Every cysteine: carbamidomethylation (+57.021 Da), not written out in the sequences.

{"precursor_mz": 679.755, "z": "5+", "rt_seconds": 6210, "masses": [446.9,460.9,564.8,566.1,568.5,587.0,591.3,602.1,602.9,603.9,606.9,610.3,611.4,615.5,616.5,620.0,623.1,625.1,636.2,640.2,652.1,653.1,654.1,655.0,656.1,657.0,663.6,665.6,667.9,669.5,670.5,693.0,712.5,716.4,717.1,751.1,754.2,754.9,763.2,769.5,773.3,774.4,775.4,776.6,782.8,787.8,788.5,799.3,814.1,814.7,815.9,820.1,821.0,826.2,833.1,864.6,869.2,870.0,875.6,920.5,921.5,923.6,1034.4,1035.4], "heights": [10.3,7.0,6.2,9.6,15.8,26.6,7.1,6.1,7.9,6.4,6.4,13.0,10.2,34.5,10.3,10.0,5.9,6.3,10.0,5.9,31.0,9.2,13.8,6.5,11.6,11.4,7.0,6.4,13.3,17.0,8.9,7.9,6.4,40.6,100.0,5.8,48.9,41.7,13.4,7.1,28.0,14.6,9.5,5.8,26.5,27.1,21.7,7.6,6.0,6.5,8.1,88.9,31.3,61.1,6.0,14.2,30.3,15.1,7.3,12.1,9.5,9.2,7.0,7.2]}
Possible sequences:
#1 LHDLMYFNTLNNIDVIKDAIVESIEYRR (90%)
Mods: none
Elemental formula: C152H240N40O46S
Explained intensity: 23%
Cleavages seen: 6 of 27
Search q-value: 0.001
Peaks accounted for:
* 826.2 = y21+++
* 754.2 = y19+++
* 716.4 = y18+++
* 773.3 = b6
* 568.5 = b9++
* 774.4 = b6 M+1
* 610.3 = b5
* 920.5 = b7
* 460.9 = b7++
* 1034.4 = b8

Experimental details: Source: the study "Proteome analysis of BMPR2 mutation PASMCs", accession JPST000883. Sample species: Mus musculus. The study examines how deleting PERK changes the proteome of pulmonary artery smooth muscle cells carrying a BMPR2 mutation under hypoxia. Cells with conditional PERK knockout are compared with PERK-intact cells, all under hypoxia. Conditions of this sample: material: pulmonary artery smooth muscle cells; genotype: BMPR2 mutant, PERK conditional knockout; treatment: hypoxia. The peptides come from proteins digested with trypsin. MS instrument: Orbitrap Fusion ETD. Fragment masses are of low resolution, good to about 0.5 m/z.